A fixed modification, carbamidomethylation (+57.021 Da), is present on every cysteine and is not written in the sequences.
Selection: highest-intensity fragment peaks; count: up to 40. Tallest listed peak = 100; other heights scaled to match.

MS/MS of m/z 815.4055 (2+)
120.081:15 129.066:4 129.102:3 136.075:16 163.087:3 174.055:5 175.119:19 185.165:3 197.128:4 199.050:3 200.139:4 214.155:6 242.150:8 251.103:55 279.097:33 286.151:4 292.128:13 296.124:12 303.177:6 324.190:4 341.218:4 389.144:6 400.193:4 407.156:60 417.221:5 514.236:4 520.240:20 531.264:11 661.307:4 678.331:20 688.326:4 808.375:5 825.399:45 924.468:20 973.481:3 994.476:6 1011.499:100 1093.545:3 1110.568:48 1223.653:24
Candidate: DYQLVSVFFNNQR
Assignment confidence: very strong
Bonds covered: 11 of 12 | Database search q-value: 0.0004 | Precursor neutral mass: 1628.796 Da
Ion assignments: 120.081 F immonium, 136.075 Y immonium, 175.119 y1+, 214.155 QL-CO internal, 242.150 QL internal, 251.103 a2+, 279.097 b2+, 286.151 y2-NH3+, 292.128 YQ internal, 303.177 y2+, 341.218 QLV internal, 389.144 b3-H2O+, 400.193 y3-NH3+, 407.156 b3+, 417.221 y3+, 514.236 y4-NH3+, 520.240 b4+, 531.264 y4+, 661.307 y5-NH3+, 678.331 y5+, 688.326 b6-H2O+, 808.375 y6-NH3+, 825.399 y6+, 924.468 y7+, 994.476 y8-NH3+, 1011.499 y8+, 1093.545 y9-NH3+, 1110.568 y9+, 1223.653 y10+

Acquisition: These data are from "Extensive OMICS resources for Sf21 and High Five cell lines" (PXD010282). The study covers Spodoptera frugiperda and Trichoplusia ni. Conditions of this sample: strain: Sf21; material: cells; extract: tryptic peptides, high pH reversed-phase prefractionated; method: MaxQuant Andromeda peak list, HCD FTMS. Proteins were cut into peptides with trypsin. The peak lists were processed by MaxQuant, which moves fragments of known charge to their 1+ m/z.